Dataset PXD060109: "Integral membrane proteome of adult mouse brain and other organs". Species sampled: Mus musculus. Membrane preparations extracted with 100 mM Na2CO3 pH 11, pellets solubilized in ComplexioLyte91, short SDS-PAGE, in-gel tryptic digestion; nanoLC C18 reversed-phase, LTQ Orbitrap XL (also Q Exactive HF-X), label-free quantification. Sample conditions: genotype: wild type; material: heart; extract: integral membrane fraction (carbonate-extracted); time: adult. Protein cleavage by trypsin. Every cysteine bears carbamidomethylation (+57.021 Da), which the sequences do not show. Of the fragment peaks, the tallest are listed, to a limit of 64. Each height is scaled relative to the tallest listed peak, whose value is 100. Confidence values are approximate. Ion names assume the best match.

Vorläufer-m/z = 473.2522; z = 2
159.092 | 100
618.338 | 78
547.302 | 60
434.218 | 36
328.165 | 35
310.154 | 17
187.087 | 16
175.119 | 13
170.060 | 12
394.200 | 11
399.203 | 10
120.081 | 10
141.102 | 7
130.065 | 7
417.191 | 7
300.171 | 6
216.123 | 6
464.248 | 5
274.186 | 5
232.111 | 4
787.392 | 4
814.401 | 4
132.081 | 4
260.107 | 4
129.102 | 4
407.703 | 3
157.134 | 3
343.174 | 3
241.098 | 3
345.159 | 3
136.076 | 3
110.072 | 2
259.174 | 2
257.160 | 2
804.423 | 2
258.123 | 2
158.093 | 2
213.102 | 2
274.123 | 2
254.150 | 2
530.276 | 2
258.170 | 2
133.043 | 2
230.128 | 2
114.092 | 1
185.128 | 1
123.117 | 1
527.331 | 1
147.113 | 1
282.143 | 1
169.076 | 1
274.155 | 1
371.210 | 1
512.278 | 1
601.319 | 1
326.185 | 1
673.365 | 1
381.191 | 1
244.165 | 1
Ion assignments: a1 114.092; C(cam) immonium 133.043; internal AI-CO 157.134; y1-NH3 158.093; W immonium 159.092; y1 175.119; internal AI 185.128; internal WA-CO 230.128; internal CV-CO 232.111; y2-NH3 257.160; internal WA 258.123; internal CV 260.107; internal IC 274.123; y4^2+ 274.155; y2 274.186; a2 300.171; b2-H2O 310.154; b2 328.165; internal AIC 345.159; a3 371.210; b3-H2O 381.191; y6-NH3^2+ 394.200; b3 399.203; y3-NH3 417.191; y3 434.218; p-H2O^2+ 464.248; y4-NH3 530.276; y4 547.302; y5-NH3 601.319; y5 618.338; y6-NH3 787.392; y6 804.423
Possible peptides:
  (+27.99)-IWAICVR (85%)
PTMs: formylation on the N-terminus
Chemical formula: C43H68N12O10S
Monoisotopic mass: 944.4902 Da
Mass error: -0.4 ppm
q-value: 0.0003
Order not shown by the fragments: none